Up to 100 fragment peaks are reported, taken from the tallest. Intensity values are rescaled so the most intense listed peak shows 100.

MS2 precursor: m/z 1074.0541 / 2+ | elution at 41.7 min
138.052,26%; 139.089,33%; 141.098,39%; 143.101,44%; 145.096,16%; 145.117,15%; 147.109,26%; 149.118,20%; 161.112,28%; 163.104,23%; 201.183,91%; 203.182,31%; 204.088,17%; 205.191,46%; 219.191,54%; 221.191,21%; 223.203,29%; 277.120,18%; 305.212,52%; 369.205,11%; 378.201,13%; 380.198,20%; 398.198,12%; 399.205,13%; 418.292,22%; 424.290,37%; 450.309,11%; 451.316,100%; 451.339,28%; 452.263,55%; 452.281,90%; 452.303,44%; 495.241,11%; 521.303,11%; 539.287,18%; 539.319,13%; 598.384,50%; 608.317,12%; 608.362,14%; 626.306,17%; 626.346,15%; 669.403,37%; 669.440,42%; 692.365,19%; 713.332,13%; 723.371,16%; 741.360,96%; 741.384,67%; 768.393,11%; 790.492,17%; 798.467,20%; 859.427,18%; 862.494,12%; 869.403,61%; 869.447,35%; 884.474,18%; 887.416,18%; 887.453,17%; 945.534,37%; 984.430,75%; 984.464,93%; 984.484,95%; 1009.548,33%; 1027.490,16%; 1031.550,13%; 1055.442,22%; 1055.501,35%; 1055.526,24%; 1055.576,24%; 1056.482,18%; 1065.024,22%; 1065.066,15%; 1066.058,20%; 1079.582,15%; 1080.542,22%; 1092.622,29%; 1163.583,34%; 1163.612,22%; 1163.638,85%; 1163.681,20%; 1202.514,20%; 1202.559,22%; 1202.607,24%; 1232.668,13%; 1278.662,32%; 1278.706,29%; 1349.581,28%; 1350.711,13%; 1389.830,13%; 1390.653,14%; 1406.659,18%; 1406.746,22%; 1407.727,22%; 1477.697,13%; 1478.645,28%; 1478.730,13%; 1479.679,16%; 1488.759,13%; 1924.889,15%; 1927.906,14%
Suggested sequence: (+304.21)-FSSDENAFFEAFK(+304.21), very high, 99%
Modifications: an iTRAQ 8-plex tag on the N-terminus and an iTRAQ 8-plex tag on K13 | Calculated monoisotopic mass: 2146.0832 Da | Share of listed intensity explained: 29% | Bond coverage: 11 of 12 | Precursor neutral mass: 2146.094 Da | Residues whose order the peaks leave open: E5-N6
Fragment assignments: 451.316 -> y1, 598.384 -> y2, 798.467 -> y4, 945.534 -> y5, 1092.622 -> y6, 1163.638 -> y7, 1406.746 -> y9, 452.281 -> b1, 539.319 -> b2, 626.346 -> b3, 741.384 -> b4, 984.464 -> b6, 1055.501 -> b7, 1202.559 -> b8, 1478.645 -> b10, 521.303 -> b2-18, 723.371 -> b4-18, 424.290 -> a1, 1065.024 -> parent-18^2, 305.212 -> whole tag

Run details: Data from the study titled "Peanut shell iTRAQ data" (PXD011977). Taxon: Arachis hypogaea. Sample details: run type: fraction series; material: shell; extract: high-pH reversed-phase peptide fraction; itraq channels: mixed treatment conditions. Proteins were cut into peptides with trypsin. For these measurements the instrument was TripleTOF 5600.